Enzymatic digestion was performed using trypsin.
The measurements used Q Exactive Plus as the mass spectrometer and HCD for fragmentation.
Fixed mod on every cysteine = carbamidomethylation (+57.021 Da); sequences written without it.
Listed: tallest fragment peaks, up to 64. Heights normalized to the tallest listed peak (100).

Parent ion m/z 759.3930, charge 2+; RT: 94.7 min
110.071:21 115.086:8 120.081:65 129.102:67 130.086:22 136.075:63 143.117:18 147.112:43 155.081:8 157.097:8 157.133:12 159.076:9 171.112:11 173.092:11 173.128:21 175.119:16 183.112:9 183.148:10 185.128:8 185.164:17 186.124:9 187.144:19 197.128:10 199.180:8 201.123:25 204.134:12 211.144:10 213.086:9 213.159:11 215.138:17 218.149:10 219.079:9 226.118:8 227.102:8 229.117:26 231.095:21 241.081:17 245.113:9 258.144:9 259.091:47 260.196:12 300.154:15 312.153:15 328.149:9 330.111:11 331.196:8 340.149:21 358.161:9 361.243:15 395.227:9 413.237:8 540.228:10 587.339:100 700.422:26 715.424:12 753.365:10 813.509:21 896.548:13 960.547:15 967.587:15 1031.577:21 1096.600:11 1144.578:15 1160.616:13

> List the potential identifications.
* EEVEAM(ox)LLPETLK	very high, 99%

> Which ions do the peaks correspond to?
y(5) at 587.34 | y(1)-18 at 129.10 | b(2) at 259.09 | y(1) at 147.11 | y(6) at 700.42 | y(1)-17 at 130.09 | b(3)-18 at 340.15 | y(9) at 1031.58 | a(2) at 231.10 | y(7) at 813.51 | b(2)-18 at 241.08 | int. VEA at 300.15 | y(3) at 361.24 | y(8) at 960.55 | y(10) at 1160.62 | y(8)-64 at 896.55 | y(2) at 260.20 | b(5)-18 at 540.23 | int. PET at 328.15 | b(3) at 358.16

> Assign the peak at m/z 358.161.
m/z 358.161 corresponds to b(3), i.e. the first 3 residues (EEV), charge 1+.